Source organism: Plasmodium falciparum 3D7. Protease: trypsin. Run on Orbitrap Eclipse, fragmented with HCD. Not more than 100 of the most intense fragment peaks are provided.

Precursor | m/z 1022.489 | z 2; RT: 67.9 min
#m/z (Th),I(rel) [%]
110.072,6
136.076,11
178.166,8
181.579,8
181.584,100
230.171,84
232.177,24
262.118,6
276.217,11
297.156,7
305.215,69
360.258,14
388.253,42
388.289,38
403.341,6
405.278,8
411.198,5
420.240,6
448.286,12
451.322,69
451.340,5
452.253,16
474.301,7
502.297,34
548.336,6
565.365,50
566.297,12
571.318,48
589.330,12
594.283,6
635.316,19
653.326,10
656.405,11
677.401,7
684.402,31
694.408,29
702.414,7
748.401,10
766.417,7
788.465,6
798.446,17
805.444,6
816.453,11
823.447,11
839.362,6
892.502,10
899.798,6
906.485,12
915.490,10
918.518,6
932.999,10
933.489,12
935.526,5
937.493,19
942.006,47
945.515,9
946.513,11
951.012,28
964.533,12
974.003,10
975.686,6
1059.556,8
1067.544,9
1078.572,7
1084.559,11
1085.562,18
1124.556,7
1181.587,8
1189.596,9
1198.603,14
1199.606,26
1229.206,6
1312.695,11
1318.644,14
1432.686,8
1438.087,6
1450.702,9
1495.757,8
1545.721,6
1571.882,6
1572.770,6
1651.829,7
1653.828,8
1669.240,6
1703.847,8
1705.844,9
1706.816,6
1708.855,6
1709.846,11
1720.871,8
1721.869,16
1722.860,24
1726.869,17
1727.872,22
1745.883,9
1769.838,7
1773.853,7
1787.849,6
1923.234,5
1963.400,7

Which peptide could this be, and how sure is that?
(tmtpro)-M(ox)NS(ph)INFNEENK(tmtpro), probability 0.99

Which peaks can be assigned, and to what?
305.22 = whole tag; 451.32 = y1; 565.37 = y2; 502.30 = b2-CH4SO; 694.41 = y3; 635.32 = b3-H3PO4; 937.49 = y5; 452.25 = b1; 1198.60 = y7; 566.30 = b2; 1084.56 = y6; 823.45 = y4; 748.40 = b4-H3PO4; 1067.54 = y6-NH3; 1181.59 = y7-NH3; 548.34 = y2-NH3; 805.44 = y4-H2O

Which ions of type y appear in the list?
y1, y2, y3, y4, y5, y6 and y7.

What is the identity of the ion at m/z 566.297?
m/z 566.297 is labelled b2, which refers to the first 2 residues (MN), charge 1+.

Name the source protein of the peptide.
histone acetyltransferase (PF3D7_0823300, Q8IB67), residues 408 to 418.

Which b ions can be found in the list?
b1 and b2.